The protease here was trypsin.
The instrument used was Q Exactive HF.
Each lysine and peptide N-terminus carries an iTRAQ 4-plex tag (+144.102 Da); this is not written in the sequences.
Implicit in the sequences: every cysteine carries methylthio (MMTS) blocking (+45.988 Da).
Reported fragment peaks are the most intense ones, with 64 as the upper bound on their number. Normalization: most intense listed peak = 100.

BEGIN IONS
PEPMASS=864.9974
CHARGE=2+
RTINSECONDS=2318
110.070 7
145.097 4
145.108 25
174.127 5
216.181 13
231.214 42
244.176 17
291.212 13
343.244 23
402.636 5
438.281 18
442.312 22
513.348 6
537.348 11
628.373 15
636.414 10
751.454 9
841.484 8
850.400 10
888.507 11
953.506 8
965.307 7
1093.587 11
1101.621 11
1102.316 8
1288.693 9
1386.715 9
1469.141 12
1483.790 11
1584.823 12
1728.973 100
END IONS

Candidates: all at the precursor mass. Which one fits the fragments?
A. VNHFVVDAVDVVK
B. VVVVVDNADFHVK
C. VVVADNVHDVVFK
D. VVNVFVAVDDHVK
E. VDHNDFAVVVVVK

C, sequence VVVADNVHDVVFK. Matched ions (b and y): 2 for A, 4 for B, 12 for C, 3 for D and 2 for E.

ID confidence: confident
Annotated peaks:
- 291.212: y1+
- 438.281: y2+
- 537.348: y3+
- 636.414: y4+
- 888.507: y6+
- 1101.621: y8+
- 244.176: b1+
- 343.244: b2+
- 442.312: b3+
- 513.348: b4+
- 628.373: b5+
- 841.484: b7+
- 216.181: a1+
- 1728.973: parent+
- 110.070: immonium H
- 145.108: whole tag